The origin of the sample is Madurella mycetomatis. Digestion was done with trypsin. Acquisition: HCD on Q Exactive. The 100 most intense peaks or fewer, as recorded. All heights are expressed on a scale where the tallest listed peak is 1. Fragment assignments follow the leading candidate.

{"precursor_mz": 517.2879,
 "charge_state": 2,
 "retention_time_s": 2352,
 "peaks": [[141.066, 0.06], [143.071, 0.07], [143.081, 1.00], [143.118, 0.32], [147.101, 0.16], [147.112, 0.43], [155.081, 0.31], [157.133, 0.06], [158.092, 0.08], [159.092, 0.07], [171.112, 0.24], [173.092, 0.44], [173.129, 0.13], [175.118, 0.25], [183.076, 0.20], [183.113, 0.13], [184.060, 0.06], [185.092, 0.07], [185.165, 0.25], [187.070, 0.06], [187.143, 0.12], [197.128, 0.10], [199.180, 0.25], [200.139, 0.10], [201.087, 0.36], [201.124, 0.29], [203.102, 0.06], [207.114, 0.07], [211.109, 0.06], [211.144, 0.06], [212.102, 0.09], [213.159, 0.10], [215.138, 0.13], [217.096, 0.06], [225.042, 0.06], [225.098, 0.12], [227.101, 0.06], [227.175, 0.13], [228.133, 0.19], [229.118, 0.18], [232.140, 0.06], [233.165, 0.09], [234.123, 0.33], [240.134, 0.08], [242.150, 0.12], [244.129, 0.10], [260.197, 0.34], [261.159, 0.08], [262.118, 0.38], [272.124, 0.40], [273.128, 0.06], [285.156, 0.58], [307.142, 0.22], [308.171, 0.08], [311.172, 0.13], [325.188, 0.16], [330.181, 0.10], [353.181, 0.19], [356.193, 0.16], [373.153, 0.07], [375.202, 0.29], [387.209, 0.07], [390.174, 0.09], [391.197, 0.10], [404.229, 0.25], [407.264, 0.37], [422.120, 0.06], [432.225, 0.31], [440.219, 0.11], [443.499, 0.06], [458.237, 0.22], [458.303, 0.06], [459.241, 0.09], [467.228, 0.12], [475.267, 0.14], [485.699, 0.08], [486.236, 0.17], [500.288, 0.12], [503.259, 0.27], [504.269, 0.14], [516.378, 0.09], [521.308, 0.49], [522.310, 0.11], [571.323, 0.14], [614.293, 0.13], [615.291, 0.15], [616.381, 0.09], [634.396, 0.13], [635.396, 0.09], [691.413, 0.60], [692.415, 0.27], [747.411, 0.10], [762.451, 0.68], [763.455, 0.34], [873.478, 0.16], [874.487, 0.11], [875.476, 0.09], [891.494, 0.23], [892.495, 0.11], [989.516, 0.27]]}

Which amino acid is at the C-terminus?
It is lysine (K).

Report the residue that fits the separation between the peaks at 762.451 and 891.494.
gap=129.043; residue=glutamate (E); residue mass=129.043

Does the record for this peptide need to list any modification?
None.

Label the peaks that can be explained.
147.112 is y1 +K, 260.197 is y2 +I, 407.264 is y3 +F, 521.308 is y4 +N, 634.396 is y5 +L, 691.413 is y6 +G, 762.451 is y7 +A, 891.494 is y8 +E, 143.081 is b2 +AA, 272.124 is b3 +E, 873.478 is y8-H2O, 244.129 is a3, 242.150 is int. AGL, 285.156 is int. GLN, 356.193 is int. AGLN, 375.202 is int. LNF, 432.225 is int. GLNF, 273.128 is b3 M+1, 522.310 is y4 M+1, 635.396 is y5 M+1, 692.415 is y6 M+1, 763.455 is y7 M+1, 874.487 is y8-H2O M+1, 892.495 is y8 M+1

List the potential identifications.
AAEAGLNFIK (99%)

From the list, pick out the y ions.
y1, y2, y3, y4, y5, y6, y7 and y8.